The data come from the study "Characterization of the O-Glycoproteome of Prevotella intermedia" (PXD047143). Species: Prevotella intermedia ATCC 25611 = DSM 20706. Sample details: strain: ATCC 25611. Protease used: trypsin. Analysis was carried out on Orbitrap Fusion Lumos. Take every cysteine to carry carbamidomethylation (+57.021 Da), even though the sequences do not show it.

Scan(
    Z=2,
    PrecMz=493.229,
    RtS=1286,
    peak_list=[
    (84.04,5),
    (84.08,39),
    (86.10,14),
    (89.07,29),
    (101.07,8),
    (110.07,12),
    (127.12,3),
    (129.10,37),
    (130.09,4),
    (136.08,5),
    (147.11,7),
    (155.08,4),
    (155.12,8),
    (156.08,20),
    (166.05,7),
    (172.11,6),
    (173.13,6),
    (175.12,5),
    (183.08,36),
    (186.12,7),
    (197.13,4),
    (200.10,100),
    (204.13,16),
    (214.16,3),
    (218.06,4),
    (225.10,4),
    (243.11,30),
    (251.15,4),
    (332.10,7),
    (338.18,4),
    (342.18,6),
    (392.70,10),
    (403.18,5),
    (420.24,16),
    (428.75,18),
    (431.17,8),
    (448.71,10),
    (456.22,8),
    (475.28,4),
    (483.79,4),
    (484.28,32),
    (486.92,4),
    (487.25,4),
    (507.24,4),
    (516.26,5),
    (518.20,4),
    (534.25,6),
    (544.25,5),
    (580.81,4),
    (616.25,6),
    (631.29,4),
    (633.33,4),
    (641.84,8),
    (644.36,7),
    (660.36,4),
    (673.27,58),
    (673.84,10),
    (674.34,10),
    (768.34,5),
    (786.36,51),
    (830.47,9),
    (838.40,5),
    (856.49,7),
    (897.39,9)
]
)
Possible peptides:
  AQIGCNVSH (confidence 99%)
Modifications: only the fixed ones | Molecular formula: C39H64N14O14S | Calculated monoisotopic mass: 984.4447 Da | Matched intensity: 52% | Cleavages seen: 7 of 8 | Protein's organism: Prevotella intermedia | Measured neutral mass: 984.443 Da
Fragment assignments:
y1 156.08
y2 243.11
y3 342.18
y4 456.22
y5 616.25
y6 673.27
y7 786.36
b2 200.10
y2-H2O 225.10
y7-H2O 768.34
y8-NH3 897.39
y8-H2O²⁺ 448.71
b2-NH3 183.08
a2 172.11
int GC 218.06
int GCN 332.10
int GCNV 431.17
imm Q-NH3 84.04
imm L/I 86.10
imm Q 101.07
imm H 110.07